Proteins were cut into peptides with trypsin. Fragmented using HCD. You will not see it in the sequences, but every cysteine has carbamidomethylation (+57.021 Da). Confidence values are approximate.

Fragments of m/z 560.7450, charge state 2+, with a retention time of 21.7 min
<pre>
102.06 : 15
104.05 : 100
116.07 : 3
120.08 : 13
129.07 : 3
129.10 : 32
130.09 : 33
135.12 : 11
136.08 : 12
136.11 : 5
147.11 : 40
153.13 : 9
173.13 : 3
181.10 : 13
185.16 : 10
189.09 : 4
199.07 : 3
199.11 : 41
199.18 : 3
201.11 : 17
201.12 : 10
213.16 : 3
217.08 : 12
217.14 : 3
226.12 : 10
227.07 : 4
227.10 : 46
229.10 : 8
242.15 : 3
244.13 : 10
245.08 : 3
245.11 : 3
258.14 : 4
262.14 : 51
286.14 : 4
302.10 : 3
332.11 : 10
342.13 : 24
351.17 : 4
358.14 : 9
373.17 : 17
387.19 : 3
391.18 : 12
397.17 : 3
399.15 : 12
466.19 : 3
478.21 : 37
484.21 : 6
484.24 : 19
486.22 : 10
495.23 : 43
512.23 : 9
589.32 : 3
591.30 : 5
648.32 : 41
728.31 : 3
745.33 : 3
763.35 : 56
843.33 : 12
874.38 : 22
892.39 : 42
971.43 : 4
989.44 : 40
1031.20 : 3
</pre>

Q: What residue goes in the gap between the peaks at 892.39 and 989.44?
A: For a gap of 97.05, the match is proline (P), with residue mass 97.05.

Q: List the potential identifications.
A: MPEDGLSEDK [99%]

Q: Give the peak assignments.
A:
- immonium E, 102.06
- immonium M, 104.05
- y1-18, 129.10
- y1-17, 130.09
- y1, 147.11
- int(LS-28), 173.13
- int(SE-28), 189.09
- int(SE-18), 199.07
- int(PE-28), 199.11
- a2, 201.11
- int(LS), 201.12
- int(SE), 217.08
- int(ED-18), 227.07
- int(PE), 227.10
- b2, 229.10
- y2-18, 244.13
- int(ED), 245.08
- y2-17, 245.11
- int(GLS), 258.14
- y2, 262.14
- int(DGL), 286.14
- int(EDG), 302.10
- int(SED), 332.11
- int(PED), 342.13
- b3, 358.14
- y3-18, 373.17
- int(GLSE), 387.19
- y3, 391.18
- int(PEDG), 399.15
- y4, 478.21
- y9-18^2, 486.22
- y9^2, 495.23
- int(PEDGL), 512.23
- y5, 591.30
- y6, 648.32
- y7-18, 745.33
- y7, 763.35
- y8-18, 874.38
- y8, 892.39
- y9-18, 971.43
- y9, 989.44